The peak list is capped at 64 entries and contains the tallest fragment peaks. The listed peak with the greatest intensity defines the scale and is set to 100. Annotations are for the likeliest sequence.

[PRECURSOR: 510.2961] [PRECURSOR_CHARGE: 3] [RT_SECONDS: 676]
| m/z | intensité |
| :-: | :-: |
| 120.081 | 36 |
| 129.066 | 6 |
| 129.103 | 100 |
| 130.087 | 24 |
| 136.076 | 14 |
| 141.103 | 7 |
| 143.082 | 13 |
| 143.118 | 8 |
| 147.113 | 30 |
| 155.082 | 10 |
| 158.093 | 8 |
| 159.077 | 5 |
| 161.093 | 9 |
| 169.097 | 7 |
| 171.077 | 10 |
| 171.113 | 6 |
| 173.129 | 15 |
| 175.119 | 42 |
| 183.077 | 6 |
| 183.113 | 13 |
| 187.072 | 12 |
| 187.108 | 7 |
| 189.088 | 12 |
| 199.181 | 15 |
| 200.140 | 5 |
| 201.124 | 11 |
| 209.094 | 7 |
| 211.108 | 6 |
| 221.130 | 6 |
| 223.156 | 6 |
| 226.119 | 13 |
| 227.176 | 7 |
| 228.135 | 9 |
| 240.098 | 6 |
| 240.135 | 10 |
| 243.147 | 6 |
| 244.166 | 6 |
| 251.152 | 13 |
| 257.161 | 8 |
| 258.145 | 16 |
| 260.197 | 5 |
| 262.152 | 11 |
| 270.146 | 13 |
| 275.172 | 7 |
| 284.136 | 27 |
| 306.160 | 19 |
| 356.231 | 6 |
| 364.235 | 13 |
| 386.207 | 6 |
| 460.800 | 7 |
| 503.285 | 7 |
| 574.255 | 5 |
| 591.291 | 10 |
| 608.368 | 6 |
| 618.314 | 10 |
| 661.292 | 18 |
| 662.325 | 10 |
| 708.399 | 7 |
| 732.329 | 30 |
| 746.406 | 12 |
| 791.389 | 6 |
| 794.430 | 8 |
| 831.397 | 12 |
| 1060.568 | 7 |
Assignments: 129.103 y1-H2O, 147.113 y1, 130.087 y1-NH3, 258.145 y2-NH3, 746.406 y6, 618.314 y5, 228.135 b2, 257.161 y2-H2O, 1060.568 y9, 503.285 y4, 275.172 y2, 708.399 y12^2, 356.231 b3, 211.108 b2-NH3, 386.207 y3-H2O, 200.140 a2
Ranked matches:
1. INKLNSIKDVEQK | 0.99
Chemical formula: C66H117N19O22; Calculated mass: 1527.8621 Da; Mass error: +2.9 ppm; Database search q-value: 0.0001; Source protein: ATP-binding cassette sub-family E member 1 (ABCE1, P61221); Residues: 577-589; Neutral mass: 1527.866 Da; Order not fixed by the main ion series: N5-I7, V10-E11

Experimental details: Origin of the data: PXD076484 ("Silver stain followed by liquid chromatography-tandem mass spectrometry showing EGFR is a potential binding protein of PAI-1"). The sample material stems from Homo sapiens. Recorded for this sample: strain: Panc-1; material: pancreatic ductal adenocarcinoma cells; treatment: pull-down with bait Flag-PAI-1; extract: anti-Flag immunoprecipitate. Proteins were digested with trypsin. These are HCD spectra acquired on Q Exactive Plus.